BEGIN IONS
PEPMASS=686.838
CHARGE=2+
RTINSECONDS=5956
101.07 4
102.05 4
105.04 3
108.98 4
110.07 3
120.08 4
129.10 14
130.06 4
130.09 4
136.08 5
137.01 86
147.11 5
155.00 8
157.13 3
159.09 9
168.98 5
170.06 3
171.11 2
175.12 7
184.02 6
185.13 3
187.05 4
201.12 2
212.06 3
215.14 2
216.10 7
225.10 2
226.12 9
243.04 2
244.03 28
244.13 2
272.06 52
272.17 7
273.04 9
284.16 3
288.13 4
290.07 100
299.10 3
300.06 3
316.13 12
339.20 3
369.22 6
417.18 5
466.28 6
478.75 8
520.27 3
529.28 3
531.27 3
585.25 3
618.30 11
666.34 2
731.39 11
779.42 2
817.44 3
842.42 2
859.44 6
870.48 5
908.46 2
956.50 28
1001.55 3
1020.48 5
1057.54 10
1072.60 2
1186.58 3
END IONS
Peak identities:
  175.12 y1 +R
  272.17 y2 +P
  531.27 y4 +C(cam)V
  618.30 y5 +S
  731.39 y6 +I
  859.44 y7 +Q
  956.50 y8 +P
  478.75 y8++
  1057.54 y9 +T
  529.28 y9++
  1186.58 y10 +E
  316.13 b2 +WE
  417.18 b3 +T
  842.42 y7-NH3
  520.27 y9-H2O++
  288.13 a2
  339.20 int. PQI
  101.07 imm. Q
  102.05 imm. E
  159.09 imm. W
Assignment: WETPQISC(cam)VPR
Certainty: 99%
Molecular formula: C60H93N17O18S
Share of listed intensity explained: 25%
Bonds covered: 9 of 10
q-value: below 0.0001
Order not fixed by the main ion series: C8-V9

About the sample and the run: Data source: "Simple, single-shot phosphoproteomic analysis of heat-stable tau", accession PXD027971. Organisms in this study: Macaca mulatta and Rattus norvegicus. Sample conditions: material: dorsolateral prefrontal cortex; time: 25.3 years of age; age group: aged; extract: heat-stable fraction, total lysate (unenriched). For digestion, trypsin was used. The measurements were made on Q Exactive.